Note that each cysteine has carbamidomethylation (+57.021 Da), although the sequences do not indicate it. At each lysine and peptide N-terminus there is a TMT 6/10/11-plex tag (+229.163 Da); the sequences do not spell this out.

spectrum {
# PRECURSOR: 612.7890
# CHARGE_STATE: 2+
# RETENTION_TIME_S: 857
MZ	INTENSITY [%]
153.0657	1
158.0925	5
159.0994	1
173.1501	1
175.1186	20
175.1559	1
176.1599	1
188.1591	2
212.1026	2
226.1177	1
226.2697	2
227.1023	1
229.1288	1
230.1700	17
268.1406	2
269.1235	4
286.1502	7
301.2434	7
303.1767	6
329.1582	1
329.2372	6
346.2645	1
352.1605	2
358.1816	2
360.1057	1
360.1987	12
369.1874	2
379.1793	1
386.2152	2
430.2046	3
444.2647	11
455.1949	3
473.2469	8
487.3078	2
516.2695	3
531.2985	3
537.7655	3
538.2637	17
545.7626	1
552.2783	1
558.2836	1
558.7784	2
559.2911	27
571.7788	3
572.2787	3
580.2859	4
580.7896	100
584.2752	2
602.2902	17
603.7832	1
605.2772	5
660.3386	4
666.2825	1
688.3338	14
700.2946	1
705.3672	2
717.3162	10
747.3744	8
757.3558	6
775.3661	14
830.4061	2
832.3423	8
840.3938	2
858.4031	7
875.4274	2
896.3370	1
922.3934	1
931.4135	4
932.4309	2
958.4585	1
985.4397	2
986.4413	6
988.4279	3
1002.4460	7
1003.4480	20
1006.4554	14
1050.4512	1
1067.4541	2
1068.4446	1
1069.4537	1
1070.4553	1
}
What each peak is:
- y1, 175.12
- y2, 303.18
- y4++, 269.12
- y5, 666.28
- y7, 896.34
- b1, 329.24
- b2, 444.26
- b3, 559.29
- b4, 688.33
- b5, 775.37
- b6, 922.39
- b7, 1050.45
- y1-NH3, 158.09
- y2-NH3, 286.15
- y3-CH4SO, 386.22
- y4-CH4SO, 473.25
- y5-CH4SO, 602.29
- y6-CH4SO, 717.32
- y7-CH4SO, 832.34
- b5-H2O, 757.36
- b6-CH4SO, 858.40
- a1, 301.24
- a3, 531.30
- a4, 660.34
- a5, 747.37
- parent-CH4SO++, 580.79
- parent-H2O++, 603.78
- whole tag, 230.17
Match: VDDESM(ox)QR
ID confidence: 0.99
Not ruled out: none close
Modifications: oxidation on M6 | Chemical formula: C45[13C]4H82N13[15N]O20S | Mass error: -1.7 ppm | Matched intensity: 65% | Bond coverage: 7 of 7 | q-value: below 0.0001 | Protein: Pre-mRNA-processing-splicing factor 8 (PRPF8, Q6P2Q9) | Residues: 1232-1239 | Measured neutral mass: 1223.563 Da | Order not shown by the fragments: none

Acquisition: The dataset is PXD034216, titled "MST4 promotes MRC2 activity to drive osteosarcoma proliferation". Species: Homo sapiens. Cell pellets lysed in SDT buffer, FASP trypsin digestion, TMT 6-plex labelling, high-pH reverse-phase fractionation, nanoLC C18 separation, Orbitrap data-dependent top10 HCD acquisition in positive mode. Sample details: strain: SaOS-2; material: osteosarcoma cells; tmt mix: MST4 overexpression and empty vector control, three replicates each. Digestion was done with trypsin. Acquisition details: instrument Orbitrap Fusion, fragmentation HCD.